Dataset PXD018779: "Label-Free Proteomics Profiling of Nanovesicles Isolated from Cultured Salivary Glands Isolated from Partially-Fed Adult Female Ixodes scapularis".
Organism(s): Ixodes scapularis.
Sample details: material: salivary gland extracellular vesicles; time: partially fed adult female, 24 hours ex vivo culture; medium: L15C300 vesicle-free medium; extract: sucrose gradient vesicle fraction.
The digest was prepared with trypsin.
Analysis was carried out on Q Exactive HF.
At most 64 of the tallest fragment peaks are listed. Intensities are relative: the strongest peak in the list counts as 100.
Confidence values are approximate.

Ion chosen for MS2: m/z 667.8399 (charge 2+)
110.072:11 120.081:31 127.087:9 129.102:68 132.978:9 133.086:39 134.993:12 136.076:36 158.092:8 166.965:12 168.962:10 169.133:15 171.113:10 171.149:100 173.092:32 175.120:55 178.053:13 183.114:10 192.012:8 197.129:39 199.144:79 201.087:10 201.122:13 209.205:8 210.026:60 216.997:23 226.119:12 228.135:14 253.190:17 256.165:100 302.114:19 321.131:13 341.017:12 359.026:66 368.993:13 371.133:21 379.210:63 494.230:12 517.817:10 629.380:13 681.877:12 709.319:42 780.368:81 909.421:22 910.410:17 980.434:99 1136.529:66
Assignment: VVGVAEASQDFGR (99%)
Modified residues: none
Molecular formula: C57H91N17O20
Precursor mass error: +2.0 ppm
Matched intensity: 57%
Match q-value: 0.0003
Protein's organism: Ixodes scapularis
Order not shown by the fragments: S8-Q9, F11-G12
Peak annotations:
110.072 11 n/a
120.081 31 imm(F)
127.087 9 n/a
129.102 68 n/a
132.978 9 n/a
133.086 39 n/a
134.993 12 n/a
136.076 36 n/a
158.092 8 y(1)-NH3
166.965 12 n/a
168.962 10 n/a
169.133 15 n/a
171.113 10 internal-VA
171.149 100 a(2)
173.092 32 internal-AE-CO
175.120 55 y(1)
178.053 13 n/a
183.114 10 n/a
192.012 8 n/a
197.129 39 n/a
199.144 79 b(2)
201.087 10 internal-AE
201.122 13 n/a
209.205 8 n/a
210.026 60 n/a
216.997 23 n/a
226.119 12 n/a
228.135 14 internal-GVA
253.190 17 n/a
256.165 100 b(3)
302.114 19 n/a
321.131 13 n/a
341.017 12 n/a
359.026 66 n/a
368.993 13 n/a
371.133 21 n/a
379.210 63 y(3)
494.230 12 y(4)
517.817 10 n/a
629.380 13 n/a
681.877 12 n/a
709.319 42 y(6)
780.368 81 y(7)
909.421 22 y(8)
910.410 17 n/a
980.434 99 y(9)
1136.529 66 y(11)